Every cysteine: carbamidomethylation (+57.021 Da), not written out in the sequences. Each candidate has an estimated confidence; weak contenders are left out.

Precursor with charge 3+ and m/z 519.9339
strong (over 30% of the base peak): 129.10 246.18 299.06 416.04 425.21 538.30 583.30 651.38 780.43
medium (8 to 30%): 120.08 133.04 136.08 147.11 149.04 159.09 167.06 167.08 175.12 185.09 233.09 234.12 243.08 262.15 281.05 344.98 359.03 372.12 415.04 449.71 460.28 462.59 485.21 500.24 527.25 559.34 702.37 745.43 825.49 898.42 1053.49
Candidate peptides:
1) DGPGGKEATWVVDVK | 0.90
Molecular formula: C69H108N18O23; Error: -2.3 ppm; Bond coverage: 6 of 14; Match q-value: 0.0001; Protein match: Sterol carrier protein 2 (Scp2, P32020); Residues: 465-479; Order taken from the database: D1-G2, P3-T9, V12-D13
Peak assignments: y1-H2O at 129.10 | y1 at 147.11 | imm. W at 159.09 | y2 at 246.18 | y4 at 460.28 | y13+++ at 462.59 | y5 at 559.34 | y6 at 745.43
Further peaks fit a co-eluting peptide: EMELIYSR [z=2] - y1 at 175.12 | y2 at 262.15 | y3 at 425.21 | y4 at 538.30 | y5 at 651.38 | y6 at 780.43

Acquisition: organism=Mus musculus. Sample conditions: material: kidney; time: adult; extract: 80S ribosome (monosome) proteins. Peptides were produced with trypsin as the protease. Spectra from Orbitrap Fusion Lumos, fragmentation method HCD.